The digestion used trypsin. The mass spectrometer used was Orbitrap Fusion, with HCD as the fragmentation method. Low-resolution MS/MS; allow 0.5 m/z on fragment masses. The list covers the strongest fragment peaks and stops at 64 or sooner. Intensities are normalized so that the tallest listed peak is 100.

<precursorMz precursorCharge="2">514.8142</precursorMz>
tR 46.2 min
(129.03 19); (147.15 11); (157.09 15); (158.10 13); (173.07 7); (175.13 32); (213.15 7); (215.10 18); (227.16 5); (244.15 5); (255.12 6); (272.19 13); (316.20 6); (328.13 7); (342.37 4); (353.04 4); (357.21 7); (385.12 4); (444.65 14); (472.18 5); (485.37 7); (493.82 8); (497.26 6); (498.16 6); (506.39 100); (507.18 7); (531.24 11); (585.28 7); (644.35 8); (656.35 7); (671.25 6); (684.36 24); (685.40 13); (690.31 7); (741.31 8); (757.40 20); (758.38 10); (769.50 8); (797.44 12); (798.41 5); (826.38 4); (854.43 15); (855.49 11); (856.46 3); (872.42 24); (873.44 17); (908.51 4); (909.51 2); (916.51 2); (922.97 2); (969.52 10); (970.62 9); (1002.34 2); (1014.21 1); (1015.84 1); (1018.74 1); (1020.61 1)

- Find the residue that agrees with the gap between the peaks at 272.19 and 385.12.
  Observed 112.93, residue mass 113.08, matched to leucine or isoleucine (L/I).

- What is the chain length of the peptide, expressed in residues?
  The peptide is 9 residues long.

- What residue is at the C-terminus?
  It is arginine (R).

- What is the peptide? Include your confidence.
  RDLLSVIGR
Estimated probability: 99%

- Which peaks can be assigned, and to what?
  129.03 (a1) | 157.09 (y1-H2O) | 175.13 (y1) | 215.10 (y2-NH3) | 244.15 (a2) | 255.12 (b2-NH3) | 272.19 (b2) | 328.13 (y3-NH3) | 357.21 (a3) | 385.12 (b3) | 531.24 (y5) | 585.28 (b5) | 644.35 (y6) | 656.35 (a6) | 684.36 (b6) | 685.40 (b6 13C) | 757.40 (y7) | 758.38 (y7 13C) | 769.50 (a7) | 797.44 (b7) | 798.41 (b7 13C) | 826.38 (a8) | 854.43 (b8) | 872.42 (y8) | 873.44 (y8 13C)

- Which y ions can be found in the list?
  y1, y5, y6, y7 and y8.

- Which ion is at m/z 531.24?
  The peak at m/z 531.24 belongs to y5, i.e. the last 5 residues (SVIGR), charge 1+.

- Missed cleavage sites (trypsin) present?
  Yes, 1: after R1.

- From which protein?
  Annexin A7 (anxa7, Q92125), residues 413 to 421 (other genes whose proteins hold it: 2).